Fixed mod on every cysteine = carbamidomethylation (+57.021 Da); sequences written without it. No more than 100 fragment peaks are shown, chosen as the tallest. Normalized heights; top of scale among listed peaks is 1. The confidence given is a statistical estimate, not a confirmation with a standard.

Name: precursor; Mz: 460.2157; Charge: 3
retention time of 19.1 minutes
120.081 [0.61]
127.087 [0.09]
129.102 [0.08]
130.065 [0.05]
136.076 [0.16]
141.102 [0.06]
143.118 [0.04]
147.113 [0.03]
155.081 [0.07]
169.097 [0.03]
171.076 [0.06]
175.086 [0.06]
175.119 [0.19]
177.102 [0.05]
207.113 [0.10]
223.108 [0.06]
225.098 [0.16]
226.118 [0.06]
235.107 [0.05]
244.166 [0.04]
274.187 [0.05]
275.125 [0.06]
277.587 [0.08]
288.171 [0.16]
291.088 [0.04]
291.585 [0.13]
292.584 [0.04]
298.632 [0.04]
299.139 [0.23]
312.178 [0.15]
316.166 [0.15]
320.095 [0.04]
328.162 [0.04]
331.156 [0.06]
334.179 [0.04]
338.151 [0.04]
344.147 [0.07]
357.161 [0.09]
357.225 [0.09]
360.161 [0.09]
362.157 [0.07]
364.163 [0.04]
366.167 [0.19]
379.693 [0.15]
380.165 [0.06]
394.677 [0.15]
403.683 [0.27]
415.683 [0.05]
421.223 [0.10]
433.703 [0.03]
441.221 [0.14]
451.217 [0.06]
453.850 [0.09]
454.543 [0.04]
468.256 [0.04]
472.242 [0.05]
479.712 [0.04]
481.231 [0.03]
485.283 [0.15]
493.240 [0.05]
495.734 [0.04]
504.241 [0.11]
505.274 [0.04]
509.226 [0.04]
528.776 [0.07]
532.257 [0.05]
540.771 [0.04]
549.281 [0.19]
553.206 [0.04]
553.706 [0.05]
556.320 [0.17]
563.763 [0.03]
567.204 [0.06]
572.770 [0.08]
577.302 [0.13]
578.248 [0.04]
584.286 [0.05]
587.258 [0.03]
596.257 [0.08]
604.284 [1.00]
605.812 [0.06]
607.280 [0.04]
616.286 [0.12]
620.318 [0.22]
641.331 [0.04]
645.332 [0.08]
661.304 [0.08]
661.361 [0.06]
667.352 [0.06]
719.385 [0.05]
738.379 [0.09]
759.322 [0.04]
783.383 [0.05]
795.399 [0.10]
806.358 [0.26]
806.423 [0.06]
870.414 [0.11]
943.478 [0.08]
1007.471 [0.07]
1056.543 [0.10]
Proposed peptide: FSHHSYAQM(+15.99)VR
Conf.: 99%
PTMs: oxidation on M9 | Formula: C60H87N19O17S | Precursor mass error: +0.3 ppm | Backbone bonds with an ion: 10 of 10 | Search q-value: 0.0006 | Organism: Homo sapiens | Measured neutral mass: 1377.625 Da | Stretches of unproven order: none
Assigned peaks:
120.081,immonium F
136.076,immonium Y
175.119,y(1)
207.113,a(2)
235.107,b(2)
274.187,y(2)
298.632,b(5)++
344.147,int(SHH-H2O)
357.225,y(3)-CH4SO
362.157,int(SHH)
380.165,b(6)++
415.683,b(7)++
421.223,y(3)
454.543,p-NH3+++
472.242,y(8)-CH4SO++
479.712,b(8)++
481.231,a(4)
485.283,y(4)-CH4SO
504.241,y(8)++
509.226,b(4)
532.257,y(4)-NH3
540.771,y(9)-CH4SO++
549.281,y(4)
556.320,y(5)-CH4SO
563.763,y(9)-H2O++
572.770,y(9)++
578.248,b(5)-H2O
584.286,y(10)-CH4SO++
596.257,b(5)
607.280,y(10)-H2O++
616.286,y(10)++
620.318,y(5)
719.385,y(6)-CH4SO
759.322,b(6)
783.383,y(6)
870.414,y(7)
943.478,y(8)-CH4SO
1007.471,y(8)

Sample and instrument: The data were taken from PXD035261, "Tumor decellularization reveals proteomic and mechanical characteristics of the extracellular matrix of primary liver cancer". The sample comes from Homo sapiens. Proteins were subjected to digestion with trypsin. The spectra come from Orbitrap Fusion Lumos, and fragmentation was by HCD.